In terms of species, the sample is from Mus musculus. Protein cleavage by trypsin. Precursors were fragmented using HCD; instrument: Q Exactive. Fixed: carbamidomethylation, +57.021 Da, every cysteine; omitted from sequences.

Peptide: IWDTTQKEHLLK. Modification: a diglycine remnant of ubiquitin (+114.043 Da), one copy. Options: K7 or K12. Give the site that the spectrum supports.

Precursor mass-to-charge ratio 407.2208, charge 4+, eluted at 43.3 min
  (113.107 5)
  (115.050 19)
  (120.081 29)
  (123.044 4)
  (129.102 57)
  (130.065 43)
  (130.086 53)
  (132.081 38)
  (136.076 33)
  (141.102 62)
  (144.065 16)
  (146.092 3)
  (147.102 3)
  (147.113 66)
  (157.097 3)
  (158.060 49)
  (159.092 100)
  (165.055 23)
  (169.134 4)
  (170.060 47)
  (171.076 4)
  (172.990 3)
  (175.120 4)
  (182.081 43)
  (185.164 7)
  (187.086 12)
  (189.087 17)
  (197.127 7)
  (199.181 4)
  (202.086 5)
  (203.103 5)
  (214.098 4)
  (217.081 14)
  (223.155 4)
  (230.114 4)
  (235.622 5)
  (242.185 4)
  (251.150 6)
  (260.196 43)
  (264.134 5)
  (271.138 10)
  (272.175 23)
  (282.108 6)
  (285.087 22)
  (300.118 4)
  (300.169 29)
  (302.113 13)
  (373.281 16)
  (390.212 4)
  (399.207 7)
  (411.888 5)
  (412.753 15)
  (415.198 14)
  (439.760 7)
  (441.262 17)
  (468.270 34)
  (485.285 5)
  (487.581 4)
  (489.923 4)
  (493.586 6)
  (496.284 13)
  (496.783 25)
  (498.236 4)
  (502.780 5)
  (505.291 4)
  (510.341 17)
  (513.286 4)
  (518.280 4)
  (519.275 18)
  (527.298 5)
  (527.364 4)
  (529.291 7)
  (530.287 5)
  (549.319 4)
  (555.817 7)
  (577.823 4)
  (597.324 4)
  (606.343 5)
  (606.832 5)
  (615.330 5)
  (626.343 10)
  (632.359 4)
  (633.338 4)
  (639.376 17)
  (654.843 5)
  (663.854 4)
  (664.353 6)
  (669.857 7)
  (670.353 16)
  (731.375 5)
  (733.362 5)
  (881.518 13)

Ion(s) y1 at 147.113, y2 at 260.196 and y4 at 510.341: match for K7, no match for K12. The modification is assigned to K7: IWDTTQK(gg)EHLLK.

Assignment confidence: high, 99%
Fragment annotation: 147.113 [y1]; 260.196 [y2]; 373.281 [y3]; 510.341 [y4]; 639.376 [y5]; 881.518 [y6]; 441.262 [y6 2+]; 505.291 [y7 2+]; 555.817 [y8 2+]; 606.343 [y9 2+]; 663.854 [y10 2+]; 300.169 [b2]; 415.198 [b3]; 129.102 [y1-H2O]; 130.086 [y1-NH3]; 242.185 [y2-H2O]; 496.284 [y7-H2O 2+]; 496.783 [y7-NH3 2+]; 654.843 [y10-H2O 2+]; 498.236 [b4-H2O]; 731.375 [b11-H2O 2+]; 272.175 [a2]; 159.092 [W immonium]; 664.353 [y10 2+ 13C]